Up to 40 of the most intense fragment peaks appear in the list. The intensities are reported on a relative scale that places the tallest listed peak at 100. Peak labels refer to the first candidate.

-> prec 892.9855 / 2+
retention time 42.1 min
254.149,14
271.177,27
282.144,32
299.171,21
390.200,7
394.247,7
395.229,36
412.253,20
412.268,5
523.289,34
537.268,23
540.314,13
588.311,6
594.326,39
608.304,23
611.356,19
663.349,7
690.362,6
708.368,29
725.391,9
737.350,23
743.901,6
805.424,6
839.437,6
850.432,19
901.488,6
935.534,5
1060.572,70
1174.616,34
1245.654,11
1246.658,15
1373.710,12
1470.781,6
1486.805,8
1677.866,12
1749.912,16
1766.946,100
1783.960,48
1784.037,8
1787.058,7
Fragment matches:
588.311: y5+
1245.654: y11+
1373.710: y12+ +Q
1486.805: y13+ +L
743.901: y13++
299.171: b3+ +NAL
412.253: b4+ +L
540.314: b5+ +Q
282.144: b3-NH3+
394.247: b4-H2O+
395.229: b4-NH3+
523.289: b5-NH3+
271.177: a3+
1246.658: y11+ iso1
Best match: NALLQLTDSQIAD(cam)VAR
Estimated confidence: less likely
Neutral mass: 1783.956 Da

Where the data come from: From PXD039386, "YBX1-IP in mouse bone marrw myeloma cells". Sample: Mus musculus. The peptides come from proteins digested with trypsin. Run on Q Exactive HF, fragmented with CID.